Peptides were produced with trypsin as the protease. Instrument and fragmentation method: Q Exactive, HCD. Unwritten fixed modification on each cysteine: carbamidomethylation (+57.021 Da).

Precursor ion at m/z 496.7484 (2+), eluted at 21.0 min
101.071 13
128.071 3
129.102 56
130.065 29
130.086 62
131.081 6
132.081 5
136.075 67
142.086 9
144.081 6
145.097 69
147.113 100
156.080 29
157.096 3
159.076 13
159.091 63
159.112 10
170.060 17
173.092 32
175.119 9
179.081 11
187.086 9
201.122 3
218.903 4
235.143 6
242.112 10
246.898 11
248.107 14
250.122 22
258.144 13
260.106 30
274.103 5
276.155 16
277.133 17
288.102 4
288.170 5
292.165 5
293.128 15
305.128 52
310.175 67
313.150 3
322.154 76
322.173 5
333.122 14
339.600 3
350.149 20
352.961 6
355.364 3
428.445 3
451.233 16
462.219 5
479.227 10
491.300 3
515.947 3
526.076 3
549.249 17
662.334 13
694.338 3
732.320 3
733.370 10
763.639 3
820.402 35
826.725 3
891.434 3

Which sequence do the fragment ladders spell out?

Converting the precursor at m/z 496.7484 (2+) to neutral mass gives 991.482 Da.

The y series goes from the C-terminus, and its starting value is water plus a proton (19.018):
y1 147.113: +128.095 = K
y2 276.155: +129.042 = E
y ion 462.219: +186.064 = a gap that fits W, or A + D, or E + G (order open)
y ion 549.249: +87.030 = S
y ion 662.334: +113.085 = L/I
y ion 733.370: +71.036 = A
y ion 820.402: +87.032 = S
y ion 891.434: +71.032 = A
What remains between the final y ion and the whole peptide (MH+)? 101.06 = T

Combined: TASALS[186.064 Da]EK. These steps give only the mass of each gap. Mass does not tell L from I, so L stands for either.

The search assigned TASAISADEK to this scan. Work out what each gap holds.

186.064 Da is AD, whose residues add up to 186.064.
The whole peptide comes to 991.482 Da, against 991.482 measured.

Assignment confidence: high, 99%
Peak annotations:
| m/z | ion |
|---|---|
| 147.113 | y1 +K |
| 276.155 | y2 +E |
| 462.219 | y4 +AD |
| 549.249 | y5 +S |
| 662.334 | y6 +I |
| 733.370 | y7 +A |
| 820.402 | y8 +S |
| 891.434 | y9 +A |
| 173.092 | b2 +TA |
| 129.102 | y1-H2O |
| 130.086 | y1-NH3 |
| 258.144 | y2-H2O |
| 242.112 | b3-H2O |
| 313.150 | b4-H2O |
| 145.097 | a2 |
| 274.103 | internal SAD |